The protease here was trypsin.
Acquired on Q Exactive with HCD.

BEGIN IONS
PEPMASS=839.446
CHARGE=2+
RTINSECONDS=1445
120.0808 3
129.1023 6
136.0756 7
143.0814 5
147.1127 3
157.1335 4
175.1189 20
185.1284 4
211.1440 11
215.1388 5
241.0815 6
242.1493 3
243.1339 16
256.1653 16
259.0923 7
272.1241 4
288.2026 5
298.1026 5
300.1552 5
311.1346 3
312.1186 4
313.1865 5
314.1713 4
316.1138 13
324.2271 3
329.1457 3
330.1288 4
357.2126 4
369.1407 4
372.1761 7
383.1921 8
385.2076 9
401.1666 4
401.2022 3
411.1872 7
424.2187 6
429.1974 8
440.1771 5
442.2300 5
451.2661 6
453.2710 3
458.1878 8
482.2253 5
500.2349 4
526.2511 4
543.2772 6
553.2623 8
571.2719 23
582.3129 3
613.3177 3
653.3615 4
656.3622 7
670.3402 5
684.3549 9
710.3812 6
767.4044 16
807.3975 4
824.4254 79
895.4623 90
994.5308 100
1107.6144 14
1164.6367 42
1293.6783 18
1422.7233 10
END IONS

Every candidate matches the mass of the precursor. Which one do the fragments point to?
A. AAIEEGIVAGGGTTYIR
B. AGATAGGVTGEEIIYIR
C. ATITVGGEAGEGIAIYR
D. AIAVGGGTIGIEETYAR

Candidate A, AAIEEGIVAGGGTTYIR. Match counts for b and y ions: 18 for A, 3 for B, 2 for C and 4 for D.

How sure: confident, 99%
Peak annotations: 175.1189 = y1, 288.2026 = y2, 451.2661 = y3, 653.3615 = y5, 710.3812 = y6, 767.4044 = y7, 824.4254 = y8, 895.4623 = y9, 994.5308 = y10, 1107.6144 = y11, 1164.6367 = y12, 1293.6783 = y13, 1422.7233 = y14, 143.0814 = b2, 256.1653 = b3, 385.2076 = b4, 571.2719 = b6, 684.3549 = b7, 807.3975 = y8-NH3, 553.2623 = b6-H2O, 357.2126 = a4, 543.2772 = a6, 656.3622 = a7, 157.1335 = AI-CO internal, 185.1284 = AI internal, 215.1388 = IE-CO internal, 241.0815 = EE-H2O internal, 243.1339 = IE internal, 259.0923 = EE internal, 298.1026 = EEG-H2O internal, 300.1552 = EGI internal, 314.1713 = AIE internal, 316.1138 = EEG internal, 372.1761 = IEE internal, 429.1974 = IEEG internal, 136.0756 = imm. Y